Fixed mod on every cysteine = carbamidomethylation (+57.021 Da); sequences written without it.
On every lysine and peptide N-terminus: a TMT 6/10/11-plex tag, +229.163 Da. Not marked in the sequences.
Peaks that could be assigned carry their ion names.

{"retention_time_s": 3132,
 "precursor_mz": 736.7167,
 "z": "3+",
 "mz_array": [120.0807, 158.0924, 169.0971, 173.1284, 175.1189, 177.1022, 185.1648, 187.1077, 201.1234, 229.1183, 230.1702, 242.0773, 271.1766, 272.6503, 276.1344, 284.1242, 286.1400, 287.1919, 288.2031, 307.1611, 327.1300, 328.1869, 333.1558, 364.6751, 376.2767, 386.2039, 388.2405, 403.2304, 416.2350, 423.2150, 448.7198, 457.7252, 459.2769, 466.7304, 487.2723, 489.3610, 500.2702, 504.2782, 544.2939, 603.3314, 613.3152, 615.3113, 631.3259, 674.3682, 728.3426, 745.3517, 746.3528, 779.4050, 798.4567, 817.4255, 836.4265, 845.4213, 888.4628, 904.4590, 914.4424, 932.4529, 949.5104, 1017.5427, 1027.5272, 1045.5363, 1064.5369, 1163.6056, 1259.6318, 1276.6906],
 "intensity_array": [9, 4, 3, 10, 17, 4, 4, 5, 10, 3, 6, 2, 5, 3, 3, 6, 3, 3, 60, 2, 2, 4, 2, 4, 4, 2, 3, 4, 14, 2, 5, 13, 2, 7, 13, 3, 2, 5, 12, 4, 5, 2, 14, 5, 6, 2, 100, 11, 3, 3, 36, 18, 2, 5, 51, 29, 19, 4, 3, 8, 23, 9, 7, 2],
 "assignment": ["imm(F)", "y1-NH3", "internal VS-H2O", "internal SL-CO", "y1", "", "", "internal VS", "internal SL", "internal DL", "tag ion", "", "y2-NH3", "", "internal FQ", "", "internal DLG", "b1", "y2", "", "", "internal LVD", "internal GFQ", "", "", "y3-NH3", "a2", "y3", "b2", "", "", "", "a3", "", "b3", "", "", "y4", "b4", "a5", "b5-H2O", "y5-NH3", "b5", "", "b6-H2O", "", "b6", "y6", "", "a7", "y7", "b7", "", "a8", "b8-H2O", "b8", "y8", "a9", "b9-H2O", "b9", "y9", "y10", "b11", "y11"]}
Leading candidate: GEAGSDVSLVDLGFQTDLR (99%)
Molecular formula: C92[13C]4H155N24[15N]O34
Error: +0.4 ppm
Share of listed intensity explained: 88%
Protein: Choline transporter-like protein 2 (Slc44a2, B4F795)
Location: 288-306
Taxon: Rattus norvegicus
Neutral mass: 2207.128 Da
Stretches of unproven order: F14-Q15

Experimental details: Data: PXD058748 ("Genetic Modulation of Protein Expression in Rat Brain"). The analysed material came from Rattus norvegicus. Conditions of this sample: material: whole brain. Peptides were generated by digestion with trypsin. Instrument: Orbitrap Fusion (fragmentation by HCD).